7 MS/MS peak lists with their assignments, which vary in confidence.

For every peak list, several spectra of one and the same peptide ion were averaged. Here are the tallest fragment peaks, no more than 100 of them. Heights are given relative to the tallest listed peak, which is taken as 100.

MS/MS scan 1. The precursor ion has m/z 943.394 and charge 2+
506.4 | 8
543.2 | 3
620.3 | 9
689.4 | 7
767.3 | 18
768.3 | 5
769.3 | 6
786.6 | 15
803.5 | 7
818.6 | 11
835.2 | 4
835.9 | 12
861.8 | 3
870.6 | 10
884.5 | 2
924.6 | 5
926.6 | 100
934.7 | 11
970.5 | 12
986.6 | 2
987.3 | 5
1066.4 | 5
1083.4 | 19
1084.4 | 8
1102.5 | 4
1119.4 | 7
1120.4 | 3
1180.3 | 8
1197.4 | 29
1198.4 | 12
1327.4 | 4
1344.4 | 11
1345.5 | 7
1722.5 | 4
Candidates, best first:
1) VVDNNFNNSDM(+15.99)NNNMK	medium
2) VVDNNFNNSDMNNNM(+15.99)K	very low
Same sequence; the site is what is uncertain.
Matched peaks for the leading candidate: 506.4 (y4), 620.3 (y5), 689.4 (b6), 767.3 (y6), 768.3 (y6 M+1), 786.6 (y13^2 or b7-NH3), 803.5 (b7), 987.3 (b9-NH3), 1066.4 (y9-NH3), 1083.4 (y9), 1084.4 (y9 M+1), 1102.5 (b10-NH3), 1119.4 (b10), 1120.4 (b10 M+1), 1180.3 (y10-NH3), 1197.4 (y10), 1198.4 (y10 M+1), 1327.4 (y11-NH3), 1344.4 (y11), 1345.5 (y11 M+1), 1722.5 (b15-NH3)

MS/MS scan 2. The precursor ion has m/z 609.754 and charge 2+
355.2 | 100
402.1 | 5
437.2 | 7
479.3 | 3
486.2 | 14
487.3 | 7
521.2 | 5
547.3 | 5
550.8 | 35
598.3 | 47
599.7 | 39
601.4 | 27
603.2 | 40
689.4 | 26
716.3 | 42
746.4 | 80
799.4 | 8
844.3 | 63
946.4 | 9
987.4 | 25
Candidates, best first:
1) TLC(+57.02)GALS(+79.97)NM(+15.99)R	high
Matched peaks: 486.2 (b5-NH3), 598.3 (b6-H2O), 603.2 (y4), 689.4 (y6-H3PO4), 716.3 (y5), 746.4 (y7-H3PO4), 799.4 (b8-H3PO4), 844.3 (y7), 946.4 (b9-H3PO4), 987.4 (y8-NH3)

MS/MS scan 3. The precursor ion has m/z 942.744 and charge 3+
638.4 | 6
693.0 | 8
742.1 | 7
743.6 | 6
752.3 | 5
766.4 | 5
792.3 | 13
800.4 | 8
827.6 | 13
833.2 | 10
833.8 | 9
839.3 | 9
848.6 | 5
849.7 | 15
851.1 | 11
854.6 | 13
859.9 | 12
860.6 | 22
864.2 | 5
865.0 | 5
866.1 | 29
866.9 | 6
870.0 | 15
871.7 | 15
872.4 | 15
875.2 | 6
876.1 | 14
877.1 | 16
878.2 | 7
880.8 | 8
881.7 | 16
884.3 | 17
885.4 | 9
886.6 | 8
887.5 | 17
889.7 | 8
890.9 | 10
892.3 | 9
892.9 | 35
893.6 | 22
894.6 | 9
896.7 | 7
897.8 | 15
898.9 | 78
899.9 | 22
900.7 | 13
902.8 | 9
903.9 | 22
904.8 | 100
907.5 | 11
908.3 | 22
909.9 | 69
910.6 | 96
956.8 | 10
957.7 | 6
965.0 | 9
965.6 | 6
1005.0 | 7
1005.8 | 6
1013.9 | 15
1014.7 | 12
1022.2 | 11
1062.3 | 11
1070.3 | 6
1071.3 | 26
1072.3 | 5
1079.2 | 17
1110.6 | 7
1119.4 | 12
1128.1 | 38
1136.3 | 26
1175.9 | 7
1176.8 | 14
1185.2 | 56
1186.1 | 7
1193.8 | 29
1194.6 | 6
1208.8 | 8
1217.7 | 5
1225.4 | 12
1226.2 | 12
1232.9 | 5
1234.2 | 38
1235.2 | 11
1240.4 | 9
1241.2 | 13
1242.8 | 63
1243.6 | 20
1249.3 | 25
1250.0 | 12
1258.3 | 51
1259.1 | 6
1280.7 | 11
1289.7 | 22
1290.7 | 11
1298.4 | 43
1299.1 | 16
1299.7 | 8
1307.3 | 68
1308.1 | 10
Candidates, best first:
1) NVEDNNNNNTNTSNEEEKKNIS(+79.97)PK	fairly high
Matched peaks: 638.4 (y5), 742.1 (y12^2), 743.6 (y13-H3PO4^2), 766.4 (y6), 792.3 (y13^2), 849.7 (y14^2), 904.8 (y23^3), 909.9 (precursor-H3PO4^3), 1013.9 (y17^2), 1071.3 (y18^2), 1128.1 (y19^2), 1185.2 (y20^2), 1208.8 (b21^2), 1242.8 (y21^2), 1258.3 (y22-H3PO4^2), 1307.3 (y22^2)

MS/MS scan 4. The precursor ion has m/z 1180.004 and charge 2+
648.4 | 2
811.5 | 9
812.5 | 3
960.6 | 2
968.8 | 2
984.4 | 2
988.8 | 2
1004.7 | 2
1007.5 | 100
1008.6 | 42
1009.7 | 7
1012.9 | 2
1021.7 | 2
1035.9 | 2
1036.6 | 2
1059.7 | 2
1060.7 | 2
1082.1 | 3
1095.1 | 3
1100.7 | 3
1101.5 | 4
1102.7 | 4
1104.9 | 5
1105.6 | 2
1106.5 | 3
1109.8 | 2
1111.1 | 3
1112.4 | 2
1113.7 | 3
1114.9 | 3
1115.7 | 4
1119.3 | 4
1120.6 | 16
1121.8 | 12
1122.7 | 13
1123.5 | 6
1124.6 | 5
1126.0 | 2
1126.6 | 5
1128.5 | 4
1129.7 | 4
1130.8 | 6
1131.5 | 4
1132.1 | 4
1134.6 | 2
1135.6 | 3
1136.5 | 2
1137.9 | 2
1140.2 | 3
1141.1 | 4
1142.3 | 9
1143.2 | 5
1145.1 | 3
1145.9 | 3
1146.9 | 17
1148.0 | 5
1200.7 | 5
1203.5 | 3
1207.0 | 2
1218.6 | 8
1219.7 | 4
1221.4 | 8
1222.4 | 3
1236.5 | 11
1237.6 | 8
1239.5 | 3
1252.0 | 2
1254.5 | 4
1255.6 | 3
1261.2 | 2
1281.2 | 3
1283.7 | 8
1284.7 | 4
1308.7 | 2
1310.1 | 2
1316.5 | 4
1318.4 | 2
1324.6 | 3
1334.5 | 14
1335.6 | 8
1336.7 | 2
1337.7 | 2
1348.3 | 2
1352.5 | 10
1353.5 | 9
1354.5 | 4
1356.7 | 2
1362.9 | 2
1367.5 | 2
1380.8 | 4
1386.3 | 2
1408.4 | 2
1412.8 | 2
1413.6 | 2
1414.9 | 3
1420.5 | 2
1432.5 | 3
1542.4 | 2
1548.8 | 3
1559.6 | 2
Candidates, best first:
1) TVSFS(+79.97)SEEEYIPVYQSEER	very low
2) TVSFSS(+79.97)EEEYIPVYQSEER	very low
3) TVS(+79.97)FSSEEEYIPVYQSEER	very low
4) T(+79.97)VSFSSEEEYIPVYQSEER	very low
Same sequence; the site is what is uncertain.
Matched peaks for the leading candidate: 648.4 (y5), 811.5 (y6), 812.5 (y6 M+1), 1007.5 (y8), 1008.6 (y8 M+1), 1120.6 (y9), 1121.8 (y9 M+1), 1239.5 (b10), 1254.5 (b11-H3PO4), 1255.6 (b11-H3PO4 M+1), 1283.7 (y10), 1284.7 (y10 M+1), 1334.5 (b11-H2O), 1335.6 (b11-H2O M+1), 1352.5 (b11), 1353.5 (b11 M+1), 1548.8 (b13)

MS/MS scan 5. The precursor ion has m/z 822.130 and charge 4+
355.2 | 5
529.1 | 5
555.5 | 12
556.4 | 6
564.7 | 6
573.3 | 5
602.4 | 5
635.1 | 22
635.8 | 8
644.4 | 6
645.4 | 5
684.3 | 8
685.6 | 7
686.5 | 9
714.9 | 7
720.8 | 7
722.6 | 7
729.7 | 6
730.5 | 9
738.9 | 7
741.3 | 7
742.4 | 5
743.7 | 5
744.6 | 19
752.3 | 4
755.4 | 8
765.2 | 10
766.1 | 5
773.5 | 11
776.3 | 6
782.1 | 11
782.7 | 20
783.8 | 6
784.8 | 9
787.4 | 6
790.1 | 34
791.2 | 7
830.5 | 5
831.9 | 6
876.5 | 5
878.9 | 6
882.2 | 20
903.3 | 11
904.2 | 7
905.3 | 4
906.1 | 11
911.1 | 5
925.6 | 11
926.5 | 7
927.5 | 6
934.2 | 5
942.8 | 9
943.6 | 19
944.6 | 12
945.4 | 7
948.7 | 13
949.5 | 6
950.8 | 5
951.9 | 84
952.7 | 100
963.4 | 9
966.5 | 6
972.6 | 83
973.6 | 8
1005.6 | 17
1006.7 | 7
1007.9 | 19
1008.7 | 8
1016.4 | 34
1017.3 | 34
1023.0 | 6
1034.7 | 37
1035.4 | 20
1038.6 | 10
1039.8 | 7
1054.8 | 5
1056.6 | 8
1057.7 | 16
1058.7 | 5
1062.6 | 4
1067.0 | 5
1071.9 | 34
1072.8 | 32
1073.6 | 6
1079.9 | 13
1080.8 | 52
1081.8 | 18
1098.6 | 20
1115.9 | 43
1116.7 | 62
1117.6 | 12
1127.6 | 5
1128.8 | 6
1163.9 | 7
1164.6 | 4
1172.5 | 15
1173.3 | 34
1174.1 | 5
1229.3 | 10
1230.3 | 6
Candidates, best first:
1) DASVAEAWLIAQEPY(+79.97)LASGDFGHTVDSVEK	very low
2) DASVAEAWLIAQEPYLAS(+79.97)GDFGHTVDSVEK	very low
3) DASVAEAWLIAQEPYLASGDFGHTVDS(+79.97)VEK	very low
4) DASVAEAWLIAQEPYLASGDFGHT(+79.97)VDSVEK	very low
Same sequence; the site is what is uncertain.
Matched peaks for the leading candidate: 355.2 (b4-H2O), 573.3 (b6), 644.4 (b7), 830.5 (b8), 903.3 (y16^2), 925.6 (b9-H2O), 926.5 (b9-H2O M+1), 943.6 (b9), 944.6 (b9 M+1), 951.9 (y17^2), 1016.4 (y18^2), 1038.6 (b10-H2O), 1039.8 (b10-H2O M+1), 1056.6 (b10), 1057.7 (y29^3), 1079.9 (y19^2), 1115.9 (y20^2), 1127.6 (b11)

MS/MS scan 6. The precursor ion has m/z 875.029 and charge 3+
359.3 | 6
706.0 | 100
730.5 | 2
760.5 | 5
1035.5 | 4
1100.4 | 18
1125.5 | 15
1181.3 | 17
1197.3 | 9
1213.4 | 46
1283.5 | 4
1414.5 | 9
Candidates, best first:
1) NM(+15.99)M(+15.99)DNSNNFISNNMNNNFVNSR	low
2) NM(+15.99)MDNSNNFISNNM(+15.99)NNNFVNSR	very low
Same sequence; the site is what is uncertain.
Matched peaks for the leading candidate: 359.3 (y3-NH3), 706.0 (y12^2), 1100.4 (b9), 1181.3 (y20^2 or b20^2), 1213.4 (b10), 1283.5 (b11-NH3), 1414.5 (b12)

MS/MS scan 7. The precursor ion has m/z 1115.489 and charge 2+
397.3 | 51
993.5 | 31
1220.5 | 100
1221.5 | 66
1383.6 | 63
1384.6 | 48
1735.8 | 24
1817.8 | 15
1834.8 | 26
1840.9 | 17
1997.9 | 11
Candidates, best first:
1) NYINNDLYSNSNELVY(+79.97)SK	very low
2) NYINNDLYSNS(+79.97)NELVYSK	very low
3) NYINNDLYS(+79.97)NSNELVYSK	very low
4) NYINNDLYSNSNELVYS(+79.97)K	very low
Same sequence; the site is what is uncertain.
Matched peaks for the leading candidate: 993.5 (b8-NH3), 1220.5 (y10), 1221.5 (y10 M+1), 1383.6 (y11), 1384.6 (y11 M+1), 1735.8 (b15-H2O)

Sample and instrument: Material from Plasmodium falciparum was analysed. Fragment ions were generated by CID. Fragments were measured at unit resolution, so match them within 0.5 m/z.